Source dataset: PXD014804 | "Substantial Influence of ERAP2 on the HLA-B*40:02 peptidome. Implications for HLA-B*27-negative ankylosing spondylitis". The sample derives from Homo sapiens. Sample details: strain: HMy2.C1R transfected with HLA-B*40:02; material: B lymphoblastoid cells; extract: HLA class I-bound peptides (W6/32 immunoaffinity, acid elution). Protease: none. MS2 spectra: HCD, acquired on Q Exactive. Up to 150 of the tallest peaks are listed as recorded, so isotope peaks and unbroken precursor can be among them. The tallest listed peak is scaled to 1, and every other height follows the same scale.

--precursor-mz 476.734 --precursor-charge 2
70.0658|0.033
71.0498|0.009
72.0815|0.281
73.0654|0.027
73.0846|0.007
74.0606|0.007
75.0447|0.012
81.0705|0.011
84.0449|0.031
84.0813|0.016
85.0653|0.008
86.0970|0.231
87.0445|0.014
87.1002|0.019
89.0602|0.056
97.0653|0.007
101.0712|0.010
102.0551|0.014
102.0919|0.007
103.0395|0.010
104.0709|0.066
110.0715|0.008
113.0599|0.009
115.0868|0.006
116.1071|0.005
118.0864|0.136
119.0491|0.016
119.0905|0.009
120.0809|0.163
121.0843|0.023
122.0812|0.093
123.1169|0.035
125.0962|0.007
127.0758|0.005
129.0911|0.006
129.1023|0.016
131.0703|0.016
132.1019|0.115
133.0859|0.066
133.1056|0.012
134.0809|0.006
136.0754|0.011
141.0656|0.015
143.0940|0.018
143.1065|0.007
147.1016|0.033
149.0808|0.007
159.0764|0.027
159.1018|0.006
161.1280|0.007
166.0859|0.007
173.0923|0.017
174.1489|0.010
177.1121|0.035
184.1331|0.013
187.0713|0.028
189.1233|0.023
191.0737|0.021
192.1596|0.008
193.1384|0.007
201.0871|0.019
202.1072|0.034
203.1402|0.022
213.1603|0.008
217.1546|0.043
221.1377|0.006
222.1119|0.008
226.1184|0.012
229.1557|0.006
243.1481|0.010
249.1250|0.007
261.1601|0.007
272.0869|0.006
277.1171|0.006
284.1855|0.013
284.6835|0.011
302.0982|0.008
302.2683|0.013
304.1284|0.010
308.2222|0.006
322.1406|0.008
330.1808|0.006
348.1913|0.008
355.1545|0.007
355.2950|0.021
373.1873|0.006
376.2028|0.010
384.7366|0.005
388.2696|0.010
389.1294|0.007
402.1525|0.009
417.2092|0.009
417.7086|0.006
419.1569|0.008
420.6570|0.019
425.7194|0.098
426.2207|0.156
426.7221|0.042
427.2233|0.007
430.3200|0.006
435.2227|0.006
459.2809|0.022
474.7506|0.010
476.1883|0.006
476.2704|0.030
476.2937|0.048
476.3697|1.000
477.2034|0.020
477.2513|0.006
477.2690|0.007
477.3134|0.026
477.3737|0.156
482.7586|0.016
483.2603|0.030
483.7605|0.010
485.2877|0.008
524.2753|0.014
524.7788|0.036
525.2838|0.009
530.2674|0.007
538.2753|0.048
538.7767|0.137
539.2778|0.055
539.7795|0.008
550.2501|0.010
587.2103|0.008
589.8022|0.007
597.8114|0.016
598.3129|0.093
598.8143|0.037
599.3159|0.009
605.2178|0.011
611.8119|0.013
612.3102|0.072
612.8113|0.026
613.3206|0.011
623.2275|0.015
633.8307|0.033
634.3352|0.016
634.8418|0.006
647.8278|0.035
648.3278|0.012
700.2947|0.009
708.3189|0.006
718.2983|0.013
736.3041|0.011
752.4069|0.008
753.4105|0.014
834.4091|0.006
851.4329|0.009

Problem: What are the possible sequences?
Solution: GEDSSFLVV
Conf.: 98%
Other candidates: n/a

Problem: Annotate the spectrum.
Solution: 72.0815 (imm. V), 73.0846 (imm. V isotope), 84.0449 (imm. E-H2O), 86.0970 (imm. L/I), 87.1002 (imm. L/I isotope), 102.0551 (imm. E), 118.0864 (y1), 119.0905 (y1 isotope), 120.0809 (imm. F), 121.0843 (imm. F isotope), 159.0764 (a2), 187.0713 (b2), 217.1546 (y2), 302.0982 (b3), 304.1284 (SSF-H2O internal), 322.1406 (SSF internal), 330.1808 (SFL-H2O internal), 348.1913 (SFL internal), 389.1294 (b4), 435.2227 (SSFL internal), 605.2178 (b6-H2O), 623.2275 (b6), 718.2983 (b7-H2O)

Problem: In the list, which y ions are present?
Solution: y1 and y2.